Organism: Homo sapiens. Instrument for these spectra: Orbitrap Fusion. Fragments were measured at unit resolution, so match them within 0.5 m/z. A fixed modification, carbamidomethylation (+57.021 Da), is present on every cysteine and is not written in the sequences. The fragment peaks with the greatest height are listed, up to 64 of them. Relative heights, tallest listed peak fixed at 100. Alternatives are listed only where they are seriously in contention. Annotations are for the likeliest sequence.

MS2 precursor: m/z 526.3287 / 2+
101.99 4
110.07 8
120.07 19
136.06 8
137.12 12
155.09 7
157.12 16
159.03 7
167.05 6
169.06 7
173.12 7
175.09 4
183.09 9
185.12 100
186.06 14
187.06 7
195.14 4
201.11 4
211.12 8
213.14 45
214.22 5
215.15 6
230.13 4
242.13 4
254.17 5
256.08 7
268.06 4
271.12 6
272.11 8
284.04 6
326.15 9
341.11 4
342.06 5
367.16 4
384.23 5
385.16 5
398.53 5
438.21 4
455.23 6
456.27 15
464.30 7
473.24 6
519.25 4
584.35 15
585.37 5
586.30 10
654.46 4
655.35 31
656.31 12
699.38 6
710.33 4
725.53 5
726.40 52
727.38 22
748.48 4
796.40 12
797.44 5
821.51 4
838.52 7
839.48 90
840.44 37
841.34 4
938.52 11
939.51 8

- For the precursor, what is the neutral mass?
  Neutral mass = 2 × (m/z − 1.00728) = 1050.643 Da.

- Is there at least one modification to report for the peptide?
  Yes: a heavy SILAC label on R10.

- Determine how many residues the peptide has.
  10 residues in total.

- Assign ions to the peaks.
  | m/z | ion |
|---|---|
| 272.11 | y2 |
| 385.16 | y3 |
| 456.27 | y4 |
| 584.35 | y5 |
| 655.35 | y6 |
| 726.40 | y7 |
| 839.48 | y8 |
| 938.52 | y9 |
| 213.14 | b2 |
| 326.15 | b3 |
| 167.05 | y1-H2O |
| 254.17 | y2-H2O |
| 367.16 | y3-H2O |
| 438.21 | y4-H2O |
| 821.51 | y8-H2O |
| 195.14 | b2-H2O |
| 185.12 | y1 or a2 |
| 585.37 | y5 13C |
| 656.31 | y6 13C |
| 727.38 | y7 13C |
| 840.44 | y8 13C |
| 939.51 | y9 13C |

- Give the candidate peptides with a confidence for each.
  {"IVLAAQAISR[+10.0083]": "99%"}

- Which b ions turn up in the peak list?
  b2 and b3.